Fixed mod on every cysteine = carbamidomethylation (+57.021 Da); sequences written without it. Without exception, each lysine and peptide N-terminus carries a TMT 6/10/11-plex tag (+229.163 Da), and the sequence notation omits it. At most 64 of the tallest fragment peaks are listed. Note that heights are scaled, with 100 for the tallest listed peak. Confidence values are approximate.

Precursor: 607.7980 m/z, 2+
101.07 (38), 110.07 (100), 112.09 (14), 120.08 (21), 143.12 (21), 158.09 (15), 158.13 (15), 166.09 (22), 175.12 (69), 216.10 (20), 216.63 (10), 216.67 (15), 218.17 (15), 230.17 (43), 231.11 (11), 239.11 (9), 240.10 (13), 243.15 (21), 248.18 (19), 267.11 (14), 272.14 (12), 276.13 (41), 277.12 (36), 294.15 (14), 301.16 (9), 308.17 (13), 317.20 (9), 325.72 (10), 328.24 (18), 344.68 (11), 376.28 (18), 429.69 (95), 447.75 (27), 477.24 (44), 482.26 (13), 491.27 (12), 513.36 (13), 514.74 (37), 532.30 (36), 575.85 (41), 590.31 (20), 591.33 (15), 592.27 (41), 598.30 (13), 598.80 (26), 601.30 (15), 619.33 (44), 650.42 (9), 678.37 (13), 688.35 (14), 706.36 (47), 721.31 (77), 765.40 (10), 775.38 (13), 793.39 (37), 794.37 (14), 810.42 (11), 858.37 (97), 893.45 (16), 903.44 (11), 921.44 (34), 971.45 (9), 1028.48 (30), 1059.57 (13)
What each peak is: 166.09 (y1); 294.15 (y2); 317.20 (b1); 532.30 (b3); 619.33 (b4); 706.36 (b5); 793.39 (b6); 921.44 (b7); 276.13 (y2-H2O); 277.12 (y2-NH3); 688.35 (b5-H2O); 775.38 (b6-H2O); 903.44 (b7-H2O); 591.33 (a4); 678.37 (a5); 765.40 (a6); 893.45 (a7); 598.80 (precursor-H2O²⁺); 101.07 (imm. Q); 120.08 (imm. F); 230.17 (whole tag)
Sequence: SSQSSSQQF
How sure: 0.99
PTMs: only the fixed ones
Elemental formula: C47[13C]4H80N13[15N]O20
Explained intensity: 33%
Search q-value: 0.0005
Species: Rattus norvegicus
Peptide ends: one end was not made by the enzyme
Order not shown by the fragments: S2-Q3

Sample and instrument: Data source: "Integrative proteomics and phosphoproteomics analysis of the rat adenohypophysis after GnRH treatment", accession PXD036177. Organism(s): Rattus norvegicus. Experimental condition: material: adenohypophysis; multiplexed conditions: negative control and GnRH (gonadorelin) treated. The digesting enzyme was trypsin. Instrument = Q Exactive HF; fragmentation = HCD.